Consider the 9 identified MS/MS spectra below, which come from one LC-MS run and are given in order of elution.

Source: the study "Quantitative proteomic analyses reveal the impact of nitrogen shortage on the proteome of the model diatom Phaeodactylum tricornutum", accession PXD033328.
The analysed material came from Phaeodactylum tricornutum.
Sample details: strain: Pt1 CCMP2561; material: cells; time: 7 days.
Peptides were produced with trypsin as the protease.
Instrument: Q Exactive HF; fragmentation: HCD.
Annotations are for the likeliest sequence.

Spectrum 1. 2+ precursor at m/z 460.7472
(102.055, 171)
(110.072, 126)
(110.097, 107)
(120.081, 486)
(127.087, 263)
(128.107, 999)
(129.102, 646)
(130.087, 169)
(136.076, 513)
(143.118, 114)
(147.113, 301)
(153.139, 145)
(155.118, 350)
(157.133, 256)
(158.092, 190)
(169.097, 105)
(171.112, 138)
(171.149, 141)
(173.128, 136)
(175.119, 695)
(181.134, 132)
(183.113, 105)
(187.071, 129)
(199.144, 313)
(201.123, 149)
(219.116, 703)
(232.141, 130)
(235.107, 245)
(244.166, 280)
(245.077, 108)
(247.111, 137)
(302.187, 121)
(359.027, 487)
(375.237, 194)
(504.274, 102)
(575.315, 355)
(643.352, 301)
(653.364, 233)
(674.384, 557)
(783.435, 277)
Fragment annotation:
175.119,y1 +R
375.237,y3 +SI
504.274,y4 +E
575.315,y5 +A
674.384,y6 +V
247.111,b2 +M[+15.9949]V
158.092,y1-NH3
183.113,b2-CH4SO
219.116,a2
102.055,immonium E
Candidate: M[+15.9949]VVAESIR
P(correct): 99%
Close rivals: n/a
Formula: C38H69N11O13S; Mass error: +0.2 ppm; Source protein: Replication protein A C-terminal domain-containing protein (PTTT1_LOCUS26654, A0A8J9TE71)

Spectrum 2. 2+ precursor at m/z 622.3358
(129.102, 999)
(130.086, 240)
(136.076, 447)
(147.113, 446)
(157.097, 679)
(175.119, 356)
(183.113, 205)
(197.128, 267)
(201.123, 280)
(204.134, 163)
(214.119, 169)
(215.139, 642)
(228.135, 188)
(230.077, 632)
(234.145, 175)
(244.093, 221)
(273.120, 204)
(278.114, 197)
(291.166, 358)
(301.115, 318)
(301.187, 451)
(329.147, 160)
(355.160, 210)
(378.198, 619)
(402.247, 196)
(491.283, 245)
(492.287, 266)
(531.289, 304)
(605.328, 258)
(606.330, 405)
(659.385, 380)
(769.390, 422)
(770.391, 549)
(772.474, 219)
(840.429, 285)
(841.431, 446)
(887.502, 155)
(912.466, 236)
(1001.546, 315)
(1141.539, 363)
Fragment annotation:
175.119,y1 +R
402.247,y3 +NI
531.289,y4 +E
659.385,y5 +K
772.474,y6 +L
887.502,y7 +D
1001.546,y8 +N
215.139,a2
Candidate: EINDLKENIR
P(correct): 99%
Close rivals: n/a
Formula: C52H90N16O19; Mass error: +0.2 ppm; Source protein: Uncharacterized protein (PTTT1_LOCUS32557, A0A8J9SCN6)

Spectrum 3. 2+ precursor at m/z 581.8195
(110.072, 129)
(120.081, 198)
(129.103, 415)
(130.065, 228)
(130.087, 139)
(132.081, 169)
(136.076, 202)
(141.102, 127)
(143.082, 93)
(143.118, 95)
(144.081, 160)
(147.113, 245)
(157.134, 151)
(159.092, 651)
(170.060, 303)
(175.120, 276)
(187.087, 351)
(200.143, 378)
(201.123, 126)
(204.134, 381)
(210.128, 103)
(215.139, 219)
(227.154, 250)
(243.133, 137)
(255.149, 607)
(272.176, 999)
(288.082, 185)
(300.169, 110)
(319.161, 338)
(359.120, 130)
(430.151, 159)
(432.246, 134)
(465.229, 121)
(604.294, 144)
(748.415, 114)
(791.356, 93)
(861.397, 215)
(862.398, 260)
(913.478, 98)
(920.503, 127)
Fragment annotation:
147.113,y1 +K
465.229,y5
748.415,y8 +GLL
920.503,y10 +TA
243.133,b2 +LE
129.103,y1-H2O
130.087,y1-NH3
215.139,a2
Candidate: LETAGLLSSGSK
P(correct): 90%
Close rivals: n/a
Formula: C49H87N13O19; Mass error: +0.3 ppm; Source protein: p-aminobenzoic acid synthase (PTTT1_LOCUS668, A0A8J9WYB4)
Likely co-fragmented peptide: WIAADGDIDGK, charge 2, m/z 580.78; its peaks: y2 204.134, b2 300.169, y3 319.161, y4 432.246, y6 604.294, y9 861.397

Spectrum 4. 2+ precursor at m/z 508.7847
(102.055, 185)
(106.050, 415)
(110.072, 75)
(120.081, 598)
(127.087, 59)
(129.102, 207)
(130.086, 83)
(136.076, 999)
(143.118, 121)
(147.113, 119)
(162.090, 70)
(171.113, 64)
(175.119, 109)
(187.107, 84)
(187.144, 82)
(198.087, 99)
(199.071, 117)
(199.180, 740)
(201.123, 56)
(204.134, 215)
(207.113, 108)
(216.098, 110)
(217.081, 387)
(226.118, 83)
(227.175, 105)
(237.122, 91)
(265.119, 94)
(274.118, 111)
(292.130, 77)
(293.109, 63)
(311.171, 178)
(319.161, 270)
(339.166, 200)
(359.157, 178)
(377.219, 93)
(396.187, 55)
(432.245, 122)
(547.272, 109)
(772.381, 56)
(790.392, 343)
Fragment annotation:
147.113,y1 +K
204.134,y2 +G
319.161,y3 +D
432.245,y4 +I
547.272,y5 +D
790.392,y8 +GSV
227.175,b2 +LI
129.102,y1-H2O
130.086,y1-NH3
187.107,y2-NH3
772.381,y8-H2O
199.180,a2
359.157,internal-GSVD
Candidate: LIGSVDIDGK
P(correct): 99%
Close rivals: n/a
Formula: C44H77N11O16; Mass error: -0.1 ppm; Source protein: Pirin N-terminal domain-containing protein (PTTT1_LOCUS19185, A0A8J9S529)

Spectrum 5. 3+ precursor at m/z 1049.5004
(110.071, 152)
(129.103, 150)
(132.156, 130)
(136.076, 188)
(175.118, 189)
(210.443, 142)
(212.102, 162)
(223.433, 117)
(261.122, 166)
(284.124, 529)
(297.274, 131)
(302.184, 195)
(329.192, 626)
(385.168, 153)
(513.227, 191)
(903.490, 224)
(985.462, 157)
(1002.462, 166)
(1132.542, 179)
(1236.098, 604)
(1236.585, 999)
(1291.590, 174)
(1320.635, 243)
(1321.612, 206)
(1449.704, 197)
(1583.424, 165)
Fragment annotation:
175.118,y1 +R
329.192,y3 +PG
903.490,y9
1320.635,y13
1002.462,y20++
1236.098,y25++
261.122,b2 +YP
284.124,internal-PGE
385.168,internal-PGET
513.227,internal-PGETQ
110.071,immonium H
136.076,immonium Y
Candidate: YPGETQPVGTLSTAASHETSNDATTSLTPGR
P(correct): 90%
Close rivals: n/a
Formula: C131H208N38O52; Mass error: -0.2 ppm; Source protein: TGS domain-containing protein (PTTT1_LOCUS45066, A0A8J9X7U3)

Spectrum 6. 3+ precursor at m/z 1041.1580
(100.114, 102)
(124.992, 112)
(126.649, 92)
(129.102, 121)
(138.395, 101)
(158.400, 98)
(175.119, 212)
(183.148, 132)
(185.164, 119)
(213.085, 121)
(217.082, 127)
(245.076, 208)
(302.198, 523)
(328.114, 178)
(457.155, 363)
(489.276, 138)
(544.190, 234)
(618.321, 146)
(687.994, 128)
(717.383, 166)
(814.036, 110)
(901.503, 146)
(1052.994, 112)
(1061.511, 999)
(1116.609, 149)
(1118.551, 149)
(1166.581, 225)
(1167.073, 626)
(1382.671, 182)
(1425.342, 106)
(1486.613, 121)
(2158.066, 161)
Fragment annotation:
175.119,y1 +R
489.276,y4 +NIS
618.321,y5 +E
717.383,y6 +V
901.503,y8 +AL
1116.609,y10 +NT
1061.511,y20++
1166.581,y22++ +PL
245.076,b2 +ED
1052.994,y20-NH3++
457.155,b4-H2O
544.190,b5-H2O
217.082,a2
Candidate: EDETSEVPLPNSGPASEHENTALVENISR
P(correct): 90%
Close rivals: n/a
Formula: C129H205N37O53; Mass error: +1.2 ppm; Source protein: DUF6824 domain-containing protein (PTTT1_LOCUS44159, A0A8J9SGQ0)

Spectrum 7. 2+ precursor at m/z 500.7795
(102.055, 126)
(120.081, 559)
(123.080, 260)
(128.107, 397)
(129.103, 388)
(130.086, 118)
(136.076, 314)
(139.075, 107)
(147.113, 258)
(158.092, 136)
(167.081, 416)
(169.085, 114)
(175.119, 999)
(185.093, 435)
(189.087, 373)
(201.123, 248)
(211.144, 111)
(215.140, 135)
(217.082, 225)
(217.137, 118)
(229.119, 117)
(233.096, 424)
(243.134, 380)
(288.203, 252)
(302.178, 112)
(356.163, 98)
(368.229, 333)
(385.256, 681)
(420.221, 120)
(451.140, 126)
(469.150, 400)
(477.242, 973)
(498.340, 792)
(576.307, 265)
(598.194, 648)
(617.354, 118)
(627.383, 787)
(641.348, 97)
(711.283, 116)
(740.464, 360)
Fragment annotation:
175.119,y1 +R
288.203,y2 +L
385.256,y3 +P
498.340,y4 +L
627.383,y5 +E
740.464,y6 +I
158.092,y1-NH3
368.229,y3-NH3
356.163,b3-H2O
102.055,a1
233.096,a2
Candidate: EMIELPLR
P(correct): 99%
Close rivals: n/a
Formula: C44H77N11O13S; Mass error: +2.1 ppm; Source protein: Cell division cycle protein 48 (hCdc48, B5Y3R0)

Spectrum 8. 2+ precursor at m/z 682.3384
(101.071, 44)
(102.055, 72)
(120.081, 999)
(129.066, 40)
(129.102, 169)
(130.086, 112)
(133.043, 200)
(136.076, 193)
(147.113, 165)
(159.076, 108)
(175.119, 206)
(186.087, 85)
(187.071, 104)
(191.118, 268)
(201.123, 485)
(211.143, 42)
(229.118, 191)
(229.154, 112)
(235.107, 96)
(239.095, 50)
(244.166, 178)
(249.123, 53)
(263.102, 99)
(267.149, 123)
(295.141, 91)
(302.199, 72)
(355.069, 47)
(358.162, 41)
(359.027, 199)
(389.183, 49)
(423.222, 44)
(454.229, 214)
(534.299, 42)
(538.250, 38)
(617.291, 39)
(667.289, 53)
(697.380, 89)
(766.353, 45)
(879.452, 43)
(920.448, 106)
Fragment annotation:
147.113,y1 +K
423.222,y3 +FE
538.250,y4 +D
667.289,y5 +E
766.353,y6 +V
879.452,y7 +L
187.071,b2 +DA
697.380,b7
129.102,y1-H2O
130.086,y1-NH3
159.076,a2
101.071,immonium Q
102.055,immonium E
120.081,immonium F
Candidate: DAGQLLVEDFEK
P(correct): 99%
Close rivals: n/a
Formula: C60H94N14O22; Mass error: -3.3 ppm; Source protein: S-formylglutathione hydrolase (PHATRDRAFT_17427, B7FP91)

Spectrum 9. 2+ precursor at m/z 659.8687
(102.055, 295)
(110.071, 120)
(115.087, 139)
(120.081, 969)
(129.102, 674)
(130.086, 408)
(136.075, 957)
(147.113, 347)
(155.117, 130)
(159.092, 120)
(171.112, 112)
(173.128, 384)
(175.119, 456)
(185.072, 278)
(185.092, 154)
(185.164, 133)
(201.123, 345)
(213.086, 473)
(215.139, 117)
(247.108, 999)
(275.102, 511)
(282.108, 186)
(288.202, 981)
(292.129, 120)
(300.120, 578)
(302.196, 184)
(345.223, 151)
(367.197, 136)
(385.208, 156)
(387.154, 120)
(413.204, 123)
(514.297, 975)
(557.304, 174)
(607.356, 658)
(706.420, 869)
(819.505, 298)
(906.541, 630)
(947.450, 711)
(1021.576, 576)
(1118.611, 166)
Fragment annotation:
175.119,y1 +R
288.202,y2 +L
345.223,y3 +G
607.356,y5 +YV
706.420,y6 +V
819.505,y7 +I
906.541,y8 +S
1021.576,y9 +D
1118.611,y10 +P
201.123,b2 +LS
413.204,b4 +PD
173.128,a2
385.208,a4
171.112,internal-GL
185.092,internal-SP
213.086,internal-PD
282.108,internal-SPD-H2O
300.120,internal-SPD
136.075,immonium Y
Candidate: LSPDSIVYVGLR
P(correct): 99%
Close rivals: n/a
Formula: C60H99N15O18; Mass error: -4.9 ppm; Source protein: Arginase (PTTT1_LOCUS21982, A0A8J9S5Z0)